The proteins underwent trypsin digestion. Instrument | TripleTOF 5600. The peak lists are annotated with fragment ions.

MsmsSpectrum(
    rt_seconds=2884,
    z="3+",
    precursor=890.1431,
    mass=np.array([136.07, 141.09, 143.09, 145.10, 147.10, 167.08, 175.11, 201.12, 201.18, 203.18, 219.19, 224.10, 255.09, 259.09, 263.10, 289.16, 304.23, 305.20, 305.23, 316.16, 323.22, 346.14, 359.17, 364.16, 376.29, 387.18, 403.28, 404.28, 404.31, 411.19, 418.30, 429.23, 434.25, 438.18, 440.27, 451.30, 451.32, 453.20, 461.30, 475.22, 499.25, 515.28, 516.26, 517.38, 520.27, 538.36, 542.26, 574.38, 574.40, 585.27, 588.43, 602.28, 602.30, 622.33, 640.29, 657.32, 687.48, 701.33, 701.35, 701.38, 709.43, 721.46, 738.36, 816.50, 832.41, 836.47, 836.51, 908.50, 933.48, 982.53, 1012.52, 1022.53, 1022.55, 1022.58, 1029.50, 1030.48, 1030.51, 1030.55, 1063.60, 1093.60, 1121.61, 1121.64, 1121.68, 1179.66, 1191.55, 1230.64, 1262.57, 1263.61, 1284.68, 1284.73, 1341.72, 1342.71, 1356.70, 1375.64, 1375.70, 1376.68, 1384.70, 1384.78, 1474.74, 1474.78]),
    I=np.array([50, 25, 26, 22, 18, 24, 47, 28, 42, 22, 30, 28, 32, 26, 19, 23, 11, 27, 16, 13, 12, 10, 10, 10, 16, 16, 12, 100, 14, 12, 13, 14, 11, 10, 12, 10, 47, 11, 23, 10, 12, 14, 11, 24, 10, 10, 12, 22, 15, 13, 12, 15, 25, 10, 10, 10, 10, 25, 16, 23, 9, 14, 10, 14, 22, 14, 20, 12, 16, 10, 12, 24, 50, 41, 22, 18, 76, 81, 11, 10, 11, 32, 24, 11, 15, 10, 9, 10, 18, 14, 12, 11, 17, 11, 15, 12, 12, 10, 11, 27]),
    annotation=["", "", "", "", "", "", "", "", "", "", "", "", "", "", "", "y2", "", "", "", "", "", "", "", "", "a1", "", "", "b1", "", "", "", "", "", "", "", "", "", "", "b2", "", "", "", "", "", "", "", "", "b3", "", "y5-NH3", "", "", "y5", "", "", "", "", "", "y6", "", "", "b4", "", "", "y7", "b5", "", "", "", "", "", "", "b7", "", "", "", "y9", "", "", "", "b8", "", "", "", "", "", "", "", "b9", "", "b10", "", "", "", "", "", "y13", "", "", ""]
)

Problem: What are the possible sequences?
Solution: [iTRAQ8plex]-VGIFDADVYGPSLPTMVSPENR
Estimated probability: 0.99

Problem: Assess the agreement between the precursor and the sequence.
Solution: Computed m/z 890.1246, giving +20.7 ppm error.

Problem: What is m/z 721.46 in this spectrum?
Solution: The peak at m/z 721.46 is the ion b4, which here means the first 4 residues (VGIF), charge 1+.

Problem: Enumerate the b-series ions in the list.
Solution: b1, b2, b3, b4, b5, b7, b8, b9 and b10.